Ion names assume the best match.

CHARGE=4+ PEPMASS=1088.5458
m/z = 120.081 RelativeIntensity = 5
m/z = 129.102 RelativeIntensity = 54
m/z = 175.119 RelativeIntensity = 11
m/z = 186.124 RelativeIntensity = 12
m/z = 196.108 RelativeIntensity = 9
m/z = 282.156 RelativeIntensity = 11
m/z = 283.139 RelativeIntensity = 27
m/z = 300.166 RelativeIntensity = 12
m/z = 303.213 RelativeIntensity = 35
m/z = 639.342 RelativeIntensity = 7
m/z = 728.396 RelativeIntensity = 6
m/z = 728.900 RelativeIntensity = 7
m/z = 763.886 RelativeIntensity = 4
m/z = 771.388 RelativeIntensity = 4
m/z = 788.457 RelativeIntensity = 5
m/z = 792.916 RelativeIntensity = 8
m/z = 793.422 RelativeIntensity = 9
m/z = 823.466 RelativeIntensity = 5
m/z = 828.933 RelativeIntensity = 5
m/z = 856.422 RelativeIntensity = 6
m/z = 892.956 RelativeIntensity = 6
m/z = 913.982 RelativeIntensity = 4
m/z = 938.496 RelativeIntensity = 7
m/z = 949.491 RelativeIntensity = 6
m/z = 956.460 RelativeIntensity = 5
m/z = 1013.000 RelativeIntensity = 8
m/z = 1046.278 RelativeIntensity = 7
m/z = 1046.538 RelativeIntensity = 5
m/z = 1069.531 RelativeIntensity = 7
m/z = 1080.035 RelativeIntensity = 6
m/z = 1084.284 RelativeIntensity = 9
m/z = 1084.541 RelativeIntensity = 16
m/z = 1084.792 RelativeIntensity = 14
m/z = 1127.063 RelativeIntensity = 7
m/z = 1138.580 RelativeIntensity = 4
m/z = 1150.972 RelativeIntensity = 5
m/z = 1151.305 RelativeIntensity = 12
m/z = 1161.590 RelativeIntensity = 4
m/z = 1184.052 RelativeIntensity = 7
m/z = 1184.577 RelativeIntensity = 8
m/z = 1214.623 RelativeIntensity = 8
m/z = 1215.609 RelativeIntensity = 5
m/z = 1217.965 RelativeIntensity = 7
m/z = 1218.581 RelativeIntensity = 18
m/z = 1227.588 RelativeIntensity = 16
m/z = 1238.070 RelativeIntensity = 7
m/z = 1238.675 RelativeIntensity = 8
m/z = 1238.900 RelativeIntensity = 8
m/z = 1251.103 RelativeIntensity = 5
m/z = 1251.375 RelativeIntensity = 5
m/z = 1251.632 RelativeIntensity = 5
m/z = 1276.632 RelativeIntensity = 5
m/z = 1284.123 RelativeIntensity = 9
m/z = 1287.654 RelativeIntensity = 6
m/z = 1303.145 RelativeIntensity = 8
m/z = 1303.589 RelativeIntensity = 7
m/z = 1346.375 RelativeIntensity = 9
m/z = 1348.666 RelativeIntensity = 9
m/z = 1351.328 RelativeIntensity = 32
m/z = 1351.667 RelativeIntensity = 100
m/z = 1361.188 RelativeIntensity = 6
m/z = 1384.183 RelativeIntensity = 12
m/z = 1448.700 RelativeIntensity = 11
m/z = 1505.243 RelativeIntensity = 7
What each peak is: 175.12 is y1, 303.21 is y2, 949.49 is y7, 856.42 is y13++, 956.46 is y15++, 1013.00 is y16++, 1069.53 is y17++, 1127.06 is y18++, 1184.05 is y19++, 1227.59 is y20++, 1284.12 is y21++, 1348.67 is y22++, 1384.18 is y23++, 1448.70 is y24++, 1505.24 is y25++, 1046.54 is y26+++, 1138.58 is y28+++, 1351.33 is y34+++, 300.17 is b3, 639.34 is b6, 823.47 is b8, 938.50 is b9, 1214.62 is b11, 728.40 is b13++, 792.92 is b14++, 892.96 is b16++, 1218.58 is y20-H2O++, 282.16 is b3-H2O, 283.14 is b3-NH3, 1084.28 is parent-NH3++++, 186.12 is internal GK, 120.08 is imm. F, 728.90 is b13++ 13C, 793.42 is b14++ 13C, 1084.54 is parent-NH3++++ 13C, 1084.79 is parent-NH3++++ 13C2, 1351.67 is y34+++ 13C
Sequence: NGKPELAIDFEKLEAELSNDILAEGEERYQFTWPDKR
Posterior probability: 0.99
Modifications: none
Chemical formula: C194H296N50O64
Calculated mass: 4350.1444 Da
Bonds covered: 20 of 36
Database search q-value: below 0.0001
Protein: site-specific DNA-methyltransferase (adenine-specific) (Amuc_1521, B2ULF5)
Observed mass: 4350.154 Da
Order taken from the database: N1-K3, P4-L6, A7-I8, F10-E11, A23-E24, G25-Q30, F31-D35

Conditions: Sample from Akkermansia muciniphila ATCC BAA-835. Sample details: strain: MucT (ATCC BAA-835); material: cells; medium: basal medium; treatment: vehicle control; time: 21 h. The protease used was trypsin. Fragmentation: HCD; instrument: Orbitrap Exploris 480.